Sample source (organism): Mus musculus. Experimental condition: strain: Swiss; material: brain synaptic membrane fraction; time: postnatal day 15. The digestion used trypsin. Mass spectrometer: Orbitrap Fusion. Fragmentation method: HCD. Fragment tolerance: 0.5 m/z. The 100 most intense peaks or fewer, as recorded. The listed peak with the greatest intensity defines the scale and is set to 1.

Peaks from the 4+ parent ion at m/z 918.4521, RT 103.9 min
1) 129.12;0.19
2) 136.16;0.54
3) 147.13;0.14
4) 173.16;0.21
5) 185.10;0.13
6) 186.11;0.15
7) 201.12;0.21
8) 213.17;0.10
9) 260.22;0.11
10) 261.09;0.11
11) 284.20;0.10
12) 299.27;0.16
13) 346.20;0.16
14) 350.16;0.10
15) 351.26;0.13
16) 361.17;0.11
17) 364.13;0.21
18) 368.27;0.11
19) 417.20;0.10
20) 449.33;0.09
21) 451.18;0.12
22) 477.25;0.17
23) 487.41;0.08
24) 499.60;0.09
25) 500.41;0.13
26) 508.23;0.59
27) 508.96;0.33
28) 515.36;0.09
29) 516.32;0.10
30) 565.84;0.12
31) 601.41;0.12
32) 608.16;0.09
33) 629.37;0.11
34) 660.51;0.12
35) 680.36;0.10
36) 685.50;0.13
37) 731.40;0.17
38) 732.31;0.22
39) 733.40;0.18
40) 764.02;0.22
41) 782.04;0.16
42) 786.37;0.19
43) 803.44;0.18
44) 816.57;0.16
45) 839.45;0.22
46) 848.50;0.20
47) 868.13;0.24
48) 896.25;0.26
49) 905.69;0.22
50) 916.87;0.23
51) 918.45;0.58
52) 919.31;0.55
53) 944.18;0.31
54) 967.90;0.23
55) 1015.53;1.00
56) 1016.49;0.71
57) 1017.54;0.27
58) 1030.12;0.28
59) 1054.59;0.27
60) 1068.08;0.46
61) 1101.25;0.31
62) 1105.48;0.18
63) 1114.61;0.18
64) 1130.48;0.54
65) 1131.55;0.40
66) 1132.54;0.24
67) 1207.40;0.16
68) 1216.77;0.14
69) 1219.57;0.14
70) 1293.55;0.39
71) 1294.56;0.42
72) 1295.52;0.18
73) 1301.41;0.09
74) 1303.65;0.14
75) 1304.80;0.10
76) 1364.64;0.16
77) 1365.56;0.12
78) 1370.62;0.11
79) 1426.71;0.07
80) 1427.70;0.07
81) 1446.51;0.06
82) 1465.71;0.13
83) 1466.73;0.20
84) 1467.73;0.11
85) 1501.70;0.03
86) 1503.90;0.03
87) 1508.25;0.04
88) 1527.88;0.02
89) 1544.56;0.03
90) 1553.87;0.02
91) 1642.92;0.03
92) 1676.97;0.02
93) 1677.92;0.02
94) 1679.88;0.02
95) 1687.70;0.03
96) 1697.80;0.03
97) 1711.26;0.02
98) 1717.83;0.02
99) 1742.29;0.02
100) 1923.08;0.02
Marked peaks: 1015.53 [y9] | 1016.49 [y9 iso1] | 508.23 [y9++] | 136.16 [Imm-Y] | 1130.48 [y10] | 1294.56 [b11] | 1131.55 [y10 iso1] | 1293.55 [y11] | 732.31 [y6] | 201.12 [b2] | 364.13 [b3] | 173.16 [a2] | 848.50 [b15++] | 129.12 [y1-H2O] | 786.37 [y7-NH3] | 1295.52 [b11 iso1] | 803.44 [y7] | 477.25 [b4] | 346.20 [b3-H2O] | 1364.64 [y12] | 147.13 [y1] | 1465.71 [y13] | 1365.56 [y12 iso1] | 565.84 [y10++] | 601.41 [y5] | 260.22 [y2] | 608.16 [b5] | 487.41 [y4]
Ranking:
1. LSYLMEVDEDVKEGSIIGQVTAYDPDAMNNIIK (99%)
PTMs: none
Elemental formula: C160H256N38O56S2
Backbone bonds with an ion: 17 of 32
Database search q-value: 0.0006
Source protein: Cadherin-9 (Cdh9, P70407)
Location: 385-417
Protein's organism: Mus musculus
Stretches of unproven order: L1-S2, E6-V11, K12-S15, I16-V20, P25-D26, N30-I31